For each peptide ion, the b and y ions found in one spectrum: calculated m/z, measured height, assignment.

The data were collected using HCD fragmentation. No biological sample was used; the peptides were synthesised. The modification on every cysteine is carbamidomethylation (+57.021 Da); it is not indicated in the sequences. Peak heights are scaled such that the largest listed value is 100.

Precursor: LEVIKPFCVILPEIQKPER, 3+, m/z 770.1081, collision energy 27
* 175.119;8 y1
* 243.134;23 b2
* 342.202;22 b3
* 385.730;5 y6++
* 401.214;10 y3
* 455.286;14 b4
* 494.270;11 b8++
* 498.777;64 y8++
* 529.309;6 y4
* 543.804;22 b9++
* 555.319;17 y9++
* 600.346;7 b10++
* 657.368;16 y5
* 863.471;24 y14++
* 899.495;7 y7
* 927.519;11 y15++
* 984.061;5 y16++
* 987.533;11 b8
* 996.547;100 y8
* 1033.595;11 y17++
* 1086.602;29 b9
* 1109.631;20 y9
* 1199.686;21 b10
* 1222.715;7 y10
* 1312.770;14 b11

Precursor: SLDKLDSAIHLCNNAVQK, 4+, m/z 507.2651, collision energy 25
* 147.113;6 y1
* 201.123;19 b2
* 223.142;2 y4++
* 275.171;4 y2
* 280.164;1 y5++
* 336.682;2 b6++
* 337.185;2 y6++
* 374.240;18 y3
* 445.277;9 y4
* 527.928;6 b14+++
* 540.788;2 b10++
* 551.607;5 b15+++
* 570.970;6 y15+++
* 597.330;2 b11++
* 598.814;5 y10++
* 609.312;100 y16+++
* 627.316;2 b17+++
* 634.332;4 y11++
* 647.007;19 y17+++
* 672.356;3 b6
* 673.363;2 y6
* 677.345;4 b12++
* 677.848;12 y12++
* 734.367;11 b13++
* 735.362;12 y13++
* 759.388;3 b7
* 791.388;11 b14++
* 791.904;20 y14++
* 833.393;2 y7

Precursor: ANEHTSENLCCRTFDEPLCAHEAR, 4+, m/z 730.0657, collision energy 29
* 175.119;13 y1
* 186.087;10 b2
* 246.156;24 y2
* 256.632;19 y4++
* 292.151;9 y5++
* 315.130;4 b3
* 372.166;27 y6++
* 375.199;20 y3
* 428.708;4 y7++
* 452.189;17 b4
* 477.235;43 y8++
* 498.723;4 b9++
* 512.258;47 y4
* 541.756;6 y9++
* 553.237;16 b5
* 583.295;60 y5
* 655.600;5 b16+++
* 678.970;4 y16+++
* 743.325;100 y6
* 759.998;5 y18+++
* 769.311;8 b7
* 787.328;8 b13++
* 789.009;13 y19+++
* 822.691;14 y20+++
* 856.409;24 y7
* 860.862;4 b14++
* 868.378;12 y21+++
* 881.393;7 y14++
* 883.354;7 b8
* 891.369;7 b22+++
* 911.392;6 y22+++
* 918.375;41 b15++
* 953.462;25 y8
* 961.409;23 y15++
* 982.897;91 b16++
* 1087.965;13 b18++
* 1203.499;5 b20++

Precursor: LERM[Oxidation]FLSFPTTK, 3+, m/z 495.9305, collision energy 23
* 147.113;2 y1
* 223.634;11 y4++
* 243.134;4 b2
* 248.160;3 y2
* 273.639;3 b4++
* 297.168;8 y5++
* 340.684;6 y6++
* 347.173;31 b5++
* 349.208;2 y3
* 397.226;3 y7++
* 399.235;1 b3
* 403.715;41 b6++
* 446.261;60 y4
* 447.231;14 b7++
* 470.761;1 y8++
* 520.765;5 b8++
* 544.278;1 y9++
* 546.270;3 b4
* 569.292;1 b9++
* 593.329;19 y5
* 619.816;1 b10++
* 622.329;13 y10++
* 670.339;1 b11++
* 680.361;100 y6
* 686.850;14 y11++
* 693.339;28 b5
* 793.445;5 y7
* 806.423;6 b6
* 893.455;5 b7
* 940.514;1 y8
* 1040.523;2 b8

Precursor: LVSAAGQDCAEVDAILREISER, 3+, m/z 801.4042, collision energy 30
* 175.119;9 y1
* 213.160;32 b2
* 300.192;13 b3
* 304.162;3 y2
* 371.229;5 b4
* 442.266;3 b5
* 543.817;10 y9++
* 601.330;4 y10++
* 650.865;8 y11++
* 715.386;10 y12++
* 750.904;11 y13++
* 830.920;27 y14++
* 888.433;48 y15++
* 902.505;3 y7
* 952.463;22 y16++
* 980.973;100 y17++
* 1016.492;62 y18++
* 1052.010;25 y19++
* 1095.526;85 y20++
* 1145.061;6 y21++

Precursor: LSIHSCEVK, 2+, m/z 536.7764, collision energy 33
* 147.113;50 y1
* 201.123;25 b2
* 246.181;43 y2
* 375.224;3 y3
* 380.176;82 y6++
* 436.718;24 y7++
* 451.266;14 b4
* 480.234;46 y8++
* 535.254;14 y4
* 538.298;8 b5
* 622.286;80 y5
* 698.329;11 b6
* 759.345;100 y6
* 827.372;32 b7
* 872.429;27 y7
* 926.440;9 b8
* 959.461;25 y8

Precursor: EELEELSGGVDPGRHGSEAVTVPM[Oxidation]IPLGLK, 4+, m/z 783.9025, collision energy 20
* 147.113;2 y1
* 259.092;8 b2
* 372.177;4 b3
* 442.767;100 y8++
* 492.302;6 y9++
* 527.355;9 y5
* 640.439;3 y6
* 717.338;8 b21+++
* 743.346;2 b6
* 750.361;2 b22+++
* 768.411;5 y23+++
* 787.475;3 y7
* 797.421;4 y24+++
* 803.379;2 b15++
* 835.116;2 y25+++
* 878.130;2 y26+++
* 884.527;85 y8
* 921.144;3 y27+++
* 939.464;1 b27+++
* 958.839;7 y28+++
* 983.596;2 y9
* 1024.980;9 b20++
* 1075.503;22 b21++
* 1084.643;4 y10
* 1125.038;20 b22++
* 1158.516;4 b11
* 1247.082;2 b24++

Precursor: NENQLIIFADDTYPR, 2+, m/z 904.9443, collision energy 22
* 175.119;1 y1
* 244.093;14 b2
* 272.172;32 y2
* 358.136;7 b3
* 435.235;10 y3
* 486.194;31 b4
* 536.283;7 y4
* 599.278;61 b5
* 651.310;9 y5
* 712.362;60 b6
* 726.380;2 y12++
* 766.337;24 y6
* 783.402;8 y13++
* 825.446;29 b7
* 837.374;43 y7
* 847.923;1 y14++
* 972.515;11 b8
* 984.442;91 y8
* 1043.552;6 b9
* 1097.526;100 y9
* 1158.579;2 b10
* 1210.610;55 y10
* 1273.606;1 b11
* 1323.694;21 y11
* 1374.654;3 b12
* 1451.753;6 y12
* 1537.717;4 b13
* 1565.796;4 y13
* 1634.770;1 b14

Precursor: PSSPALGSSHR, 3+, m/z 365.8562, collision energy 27
* 156.593;2 y2++
* 175.119;11 y1
* 185.092;10 b2
* 200.109;4 y3++
* 243.625;9 y4++
* 272.135;19 y5++
* 312.178;7 y2
* 328.677;6 y6++
* 364.196;2 y7++
* 369.177;5 b4
* 399.210;16 y3
* 412.722;24 y8++
* 440.214;56 b5
* 456.238;5 y9++
* 486.242;23 y4
* 499.754;2 y10++
* 543.263;100 y5
* 553.298;2 b6
* 610.320;2 b7
* 656.347;20 y6
* 727.385;8 y7
* 824.437;4 y8